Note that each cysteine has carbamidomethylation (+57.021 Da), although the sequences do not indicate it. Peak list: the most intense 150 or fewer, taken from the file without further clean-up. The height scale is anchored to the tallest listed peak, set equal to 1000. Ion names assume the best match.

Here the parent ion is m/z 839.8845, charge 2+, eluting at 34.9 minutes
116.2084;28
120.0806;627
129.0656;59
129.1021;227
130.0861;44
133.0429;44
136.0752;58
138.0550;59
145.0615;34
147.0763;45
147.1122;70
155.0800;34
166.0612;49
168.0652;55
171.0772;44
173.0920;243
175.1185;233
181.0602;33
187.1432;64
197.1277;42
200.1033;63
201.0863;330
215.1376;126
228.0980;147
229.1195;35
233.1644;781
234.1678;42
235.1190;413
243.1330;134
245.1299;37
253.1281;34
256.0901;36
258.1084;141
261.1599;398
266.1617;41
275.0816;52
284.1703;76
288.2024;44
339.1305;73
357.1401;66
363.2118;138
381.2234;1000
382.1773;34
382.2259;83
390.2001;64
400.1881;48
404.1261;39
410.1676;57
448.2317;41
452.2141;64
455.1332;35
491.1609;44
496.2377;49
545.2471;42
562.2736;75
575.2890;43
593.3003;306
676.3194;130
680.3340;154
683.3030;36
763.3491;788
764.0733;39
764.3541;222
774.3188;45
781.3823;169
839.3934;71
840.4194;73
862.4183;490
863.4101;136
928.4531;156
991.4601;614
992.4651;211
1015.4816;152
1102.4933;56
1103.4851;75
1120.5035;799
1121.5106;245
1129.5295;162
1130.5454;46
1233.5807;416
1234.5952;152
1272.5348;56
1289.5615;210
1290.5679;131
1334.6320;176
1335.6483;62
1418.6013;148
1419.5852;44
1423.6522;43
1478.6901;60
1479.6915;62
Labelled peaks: 381.2234 y3, 233.1644 a2, 120.0806 imm(F), 261.1599 b2, 593.3003 y5, 129.1021 y1-H2O, 1289.5615 y11, 781.3823 y7, 1129.5295 y10, 928.4531 y8, 680.3340 y6, 1015.4816 y9, 1418.6013 y12, 363.2118 y3-H2O, 1290.5679 y11 isotope, 382.2259 y3 isotope, 284.1703 y2, 147.1122 y1, 390.2001 b3, 1272.5348 y11-NH3, 130.0861 y1-NH3, 133.0429 imm(C(cam)), 575.2890 y5-H2O, 234.1678 a2 isotope, 266.1617 y2-H2O
Likeliest peptide: FLECNSFTSPDPHK (prob. 0.90)
Modifications: only the fixed ones
Chemical formula: C74H107N19O24S
Monoisotopic mass: 1677.7457 Da
Precursor mass error: +5.2 ppm
Intensity explained: 39%
Cleavages seen: 11 of 13
Source protein: Coronin-7 (CORO7, P57737)
Position in protein: 767-780
Taxon: Homo sapiens
Neutral mass: 1677.754 Da

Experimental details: Sample species: Homo sapiens. Proteomic study of a single rheumatoid arthritis patient with inadequate response to DMARDs, sampled before and after 4 months of IL6 receptor inhibition with tocilizumab. Five leukocyte populations (CD14, CD4, CD8, CD19, CD56) were isolated by positive enrichment and profiled, with three replicate runs per population and time point. The sample: clinical group: rheumatoid arthritis; material: CD14+ monocytes; treatment: tocilizumab; time: 4 months; method: LC-MS/MS Q Exactive. Acquired with HCD fragmentation.